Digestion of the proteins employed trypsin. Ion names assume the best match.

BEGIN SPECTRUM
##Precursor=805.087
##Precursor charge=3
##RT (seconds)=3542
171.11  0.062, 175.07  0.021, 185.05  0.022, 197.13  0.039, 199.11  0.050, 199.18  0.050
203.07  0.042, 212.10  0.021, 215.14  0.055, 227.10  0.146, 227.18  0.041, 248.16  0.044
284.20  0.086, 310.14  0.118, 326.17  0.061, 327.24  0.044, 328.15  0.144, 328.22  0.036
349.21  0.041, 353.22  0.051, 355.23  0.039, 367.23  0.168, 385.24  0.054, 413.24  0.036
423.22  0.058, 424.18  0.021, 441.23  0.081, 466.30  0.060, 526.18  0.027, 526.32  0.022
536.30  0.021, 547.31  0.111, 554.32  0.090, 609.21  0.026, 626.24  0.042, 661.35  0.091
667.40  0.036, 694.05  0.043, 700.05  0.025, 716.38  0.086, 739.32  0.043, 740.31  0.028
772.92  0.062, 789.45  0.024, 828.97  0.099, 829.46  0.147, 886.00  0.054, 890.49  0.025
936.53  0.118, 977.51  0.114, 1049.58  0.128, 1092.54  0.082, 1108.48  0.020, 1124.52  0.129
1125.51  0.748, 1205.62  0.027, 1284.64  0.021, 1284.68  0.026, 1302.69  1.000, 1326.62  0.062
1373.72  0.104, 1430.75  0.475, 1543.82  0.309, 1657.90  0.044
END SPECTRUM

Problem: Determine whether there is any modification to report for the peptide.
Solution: Nope.

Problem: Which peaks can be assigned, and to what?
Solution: 248.16 = y(2) +TK; 349.21 = y(3) +T; 547.31 = y(5) +PT; 661.35 = y(6) +N; 789.45 = y(7) +K; 890.49 = y(8) +T; 977.51 = y(9) +S; 1092.54 = y(10) +D; 1205.62 = y(11) +L; 1302.69 = y(12) +P; 1373.72 = y(13) +A; 1430.75 = y(14) +G; 1543.82 = y(15) +I; 828.97 = y(16) 2+ +I; 203.07 = b(2) +DS; 1284.68 = y(12)-H2O; 185.05 = b(2)-H2O; 526.18 = b(5)-NH3; 626.24 = b(6)-H2O; 739.32 = b(7)-H2O; 740.31 = b(7)-NH3; 175.07 = a(2); 171.11 = internal IG; 197.13 = internal TI-H2O; 199.11 = internal PT; 199.18 = internal II-CO; 212.10 = internal NP; 215.14 = internal TI; 227.10 = internal PE; 227.18 = internal II; 284.20 = internal IIG; 310.14 = internal PET-H2O; 326.17 = internal PLD; 328.15 = internal PET; 328.22 = internal TII; 355.23 = internal IIGA; 441.23 = internal PETI; 554.32 = internal PETII; 667.40 = internal PETIII

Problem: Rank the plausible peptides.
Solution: DSNPETIIIGAPLDSTKNPTTTK - high